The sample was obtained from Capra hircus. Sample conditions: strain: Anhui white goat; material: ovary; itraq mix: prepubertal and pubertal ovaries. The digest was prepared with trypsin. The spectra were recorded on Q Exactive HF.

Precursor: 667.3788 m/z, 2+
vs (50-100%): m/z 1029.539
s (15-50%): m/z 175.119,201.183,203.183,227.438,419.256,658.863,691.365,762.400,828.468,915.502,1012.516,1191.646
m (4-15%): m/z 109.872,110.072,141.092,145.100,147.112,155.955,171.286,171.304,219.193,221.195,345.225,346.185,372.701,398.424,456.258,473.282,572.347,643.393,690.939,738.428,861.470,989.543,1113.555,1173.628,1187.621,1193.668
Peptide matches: {"(+304.21)-NSGQAVQAVR": "near certain, 99%"}
Calculated monoisotopic mass: 1332.7417 Da | Error: +1.0 ppm | Order not shown by the fragments: G3-Q4, A8-V9
Fragment ions: 175.119 (y1); 345.225 (y3); 419.256 (b1); 456.258 (y4-NH3); 473.282 (y4); 572.347 (y5); 643.393 (y6); 658.863 (parent-NH3^2+); 691.365 (b4); 762.400 (b5); 828.468 (y8); 861.470 (b6); 915.502 (y9); 989.543 (b7)